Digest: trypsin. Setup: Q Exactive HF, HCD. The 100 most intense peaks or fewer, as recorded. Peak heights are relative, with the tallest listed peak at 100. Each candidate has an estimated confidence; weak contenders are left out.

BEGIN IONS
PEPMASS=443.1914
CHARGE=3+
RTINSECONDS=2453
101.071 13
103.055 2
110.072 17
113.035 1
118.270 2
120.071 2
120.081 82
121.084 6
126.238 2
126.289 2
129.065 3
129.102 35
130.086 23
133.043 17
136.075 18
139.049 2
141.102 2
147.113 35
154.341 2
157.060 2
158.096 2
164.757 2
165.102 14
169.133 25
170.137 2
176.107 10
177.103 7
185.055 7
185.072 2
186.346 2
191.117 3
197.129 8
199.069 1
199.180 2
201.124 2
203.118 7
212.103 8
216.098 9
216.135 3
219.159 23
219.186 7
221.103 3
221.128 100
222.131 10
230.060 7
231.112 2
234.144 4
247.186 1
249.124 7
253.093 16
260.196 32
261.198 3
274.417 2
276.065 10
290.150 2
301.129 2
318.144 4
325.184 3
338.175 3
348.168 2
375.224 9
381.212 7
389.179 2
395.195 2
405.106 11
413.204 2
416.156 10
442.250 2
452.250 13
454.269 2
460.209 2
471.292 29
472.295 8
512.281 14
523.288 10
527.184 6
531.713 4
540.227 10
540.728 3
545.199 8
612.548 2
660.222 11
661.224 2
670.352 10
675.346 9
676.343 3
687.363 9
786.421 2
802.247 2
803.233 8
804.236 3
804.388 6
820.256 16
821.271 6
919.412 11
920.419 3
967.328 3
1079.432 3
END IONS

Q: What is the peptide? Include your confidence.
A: TFC(cam)DEYHDLK (prob. 0.99)

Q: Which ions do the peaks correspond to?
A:
- a2, 221.128
- imm(F), 120.081
- y1-H2O, 129.102
- y1, 147.113
- y2, 260.196
- y1-NH3, 130.086
- imm(Y), 136.075
- imm(C(cam)), 133.043
- imm(H), 110.072
- int(HD), 253.093
- y4, 512.281
- int(C(cam)DE), 405.106
- y7, 919.412
- int(C(cam)D), 276.065
- a2 M+1, 222.131
- int(YHD), 416.156
- y8²⁺, 540.227
- y3, 375.224
- y5, 675.346
- int(DEYH), 545.199
- b2, 249.124
- y6, 804.388
- imm(F) M+1, 121.084
- y8-NH3²⁺, 531.713
- y5²⁺, 338.175
- y7 M+1, 920.419
- y2 M+1, 261.198
- y8, 1079.432
- y8²⁺ M+1, 540.728
- int(YH), 301.129
- y7²⁺, 460.209
- b2-H2O, 231.112

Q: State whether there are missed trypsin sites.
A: It has none.